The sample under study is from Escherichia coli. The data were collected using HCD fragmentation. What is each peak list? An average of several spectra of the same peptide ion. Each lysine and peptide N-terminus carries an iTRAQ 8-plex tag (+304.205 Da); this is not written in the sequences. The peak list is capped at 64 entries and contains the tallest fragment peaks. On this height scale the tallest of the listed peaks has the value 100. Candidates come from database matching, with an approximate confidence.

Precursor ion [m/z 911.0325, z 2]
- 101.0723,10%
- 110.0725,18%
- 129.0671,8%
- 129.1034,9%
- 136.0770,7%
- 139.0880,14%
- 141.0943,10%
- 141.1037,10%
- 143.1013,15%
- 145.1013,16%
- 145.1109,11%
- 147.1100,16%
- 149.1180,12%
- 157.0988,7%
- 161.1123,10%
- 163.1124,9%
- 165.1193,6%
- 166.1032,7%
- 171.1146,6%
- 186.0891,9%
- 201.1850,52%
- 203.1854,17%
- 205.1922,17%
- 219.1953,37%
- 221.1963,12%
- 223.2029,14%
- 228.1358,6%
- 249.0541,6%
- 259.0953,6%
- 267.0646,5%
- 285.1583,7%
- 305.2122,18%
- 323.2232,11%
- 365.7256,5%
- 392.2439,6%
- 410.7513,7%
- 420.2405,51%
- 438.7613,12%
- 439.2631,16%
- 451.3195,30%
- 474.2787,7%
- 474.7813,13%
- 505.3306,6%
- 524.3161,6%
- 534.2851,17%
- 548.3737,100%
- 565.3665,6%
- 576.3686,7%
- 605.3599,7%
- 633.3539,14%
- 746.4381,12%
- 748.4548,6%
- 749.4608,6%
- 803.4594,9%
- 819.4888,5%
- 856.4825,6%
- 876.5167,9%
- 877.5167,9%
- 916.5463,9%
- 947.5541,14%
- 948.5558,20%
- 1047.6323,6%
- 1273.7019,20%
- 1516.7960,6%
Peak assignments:
ion	m/z
tag ion	305.2122
a1	392.2439
b1	420.2405
y1	451.3195
b2	534.2851
y2	548.3737
a3	605.3599
b3	633.3539
b4	746.4381
b5	803.4594
b6	916.5463
b9	1273.7019
Assignment: N[+0.9840]NVIGLLEDPK (prob. 98%)
Elemental formula: C67[13C]14H137N19[15N]2O25
Species: Escherichia coli